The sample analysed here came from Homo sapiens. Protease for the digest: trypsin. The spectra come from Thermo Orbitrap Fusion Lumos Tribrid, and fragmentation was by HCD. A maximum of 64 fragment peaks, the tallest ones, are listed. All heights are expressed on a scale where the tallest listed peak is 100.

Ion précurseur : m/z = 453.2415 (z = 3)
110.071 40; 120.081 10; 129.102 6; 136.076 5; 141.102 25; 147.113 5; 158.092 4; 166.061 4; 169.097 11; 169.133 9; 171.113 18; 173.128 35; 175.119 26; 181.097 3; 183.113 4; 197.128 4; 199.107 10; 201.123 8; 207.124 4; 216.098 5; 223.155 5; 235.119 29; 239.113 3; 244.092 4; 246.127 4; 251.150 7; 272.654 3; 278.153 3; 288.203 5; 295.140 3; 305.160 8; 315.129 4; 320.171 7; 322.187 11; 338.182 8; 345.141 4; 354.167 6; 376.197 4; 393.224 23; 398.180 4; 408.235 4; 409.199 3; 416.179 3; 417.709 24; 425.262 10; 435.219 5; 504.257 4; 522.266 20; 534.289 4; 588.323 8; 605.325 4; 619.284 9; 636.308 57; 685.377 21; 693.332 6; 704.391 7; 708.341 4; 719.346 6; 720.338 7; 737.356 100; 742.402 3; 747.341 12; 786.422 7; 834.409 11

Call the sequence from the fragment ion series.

Neutral mass 1356.703 Da (precursor m/z 453.2415, 3+).

y ladder as read from the C-terminus, with water plus a proton (19.018) as the base:
y1 175.119: +156.101 = R
y2 288.203: +113.084 = L/I
y3 425.262: +137.059 = H
y4 588.323: +163.061 = Y
y5 685.377: +97.054 = P
y6 786.422: +101.045 = T
From: last y ion; to: whole peptide (MH+); difference: 571.29 = unidentified residues

The b series goes from the N-terminus, and its starting value is a proton (1.007):
b2 201.123: +200.116 = a gap, perhaps L/I + S, or T + V
b3 338.182: +137.059 = H

Between the cleavages of b 338.182 and y 786.422, by the precursor mass: 234.11 = a gap, perhaps A + Y, or F + S, or H + P

Combined: (200.116 Da)H(234.11 Da)TPYHLR. These steps give only the mass of each gap. I and L are not distinguished.

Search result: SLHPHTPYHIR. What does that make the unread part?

200.116 = SL (calculated 200.116)
234.11 = PH (calculated 234.112)
Whole peptide: calculated 1356.705 Da, measured 1356.703.

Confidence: 99%
Peak labels: 175.12 = y(1), 288.20 = y(2), 425.26 = y(3), 588.32 = y(4), 685.38 = y(5), 786.42 = y(6), 201.12 = b(2), 338.18 = b(3), 158.09 = y(1)-NH3, 408.24 = y(3)-NH3, 183.11 = b(2)-H2O, 320.17 = b(3)-H2O, 173.13 = a(2), 398.18 = PYH internal, 110.07 = H immonium, 136.08 = Y immonium